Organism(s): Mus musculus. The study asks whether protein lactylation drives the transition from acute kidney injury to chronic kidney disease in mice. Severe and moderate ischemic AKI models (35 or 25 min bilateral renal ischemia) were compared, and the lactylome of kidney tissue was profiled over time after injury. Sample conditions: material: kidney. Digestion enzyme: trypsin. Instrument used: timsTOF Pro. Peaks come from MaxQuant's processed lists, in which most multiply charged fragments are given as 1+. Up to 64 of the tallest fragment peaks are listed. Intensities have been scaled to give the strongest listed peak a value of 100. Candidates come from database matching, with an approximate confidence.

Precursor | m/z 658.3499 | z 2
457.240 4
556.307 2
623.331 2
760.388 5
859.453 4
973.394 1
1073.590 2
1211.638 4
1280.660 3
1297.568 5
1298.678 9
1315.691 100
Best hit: NQK(hib)VHWVYR, 40%
Ion assignments: 457.240 = b3, 556.307 = b4, 623.331 = y4, 760.388 = y5, 859.453 = y6, 1073.590 = y7, 1315.691 = prec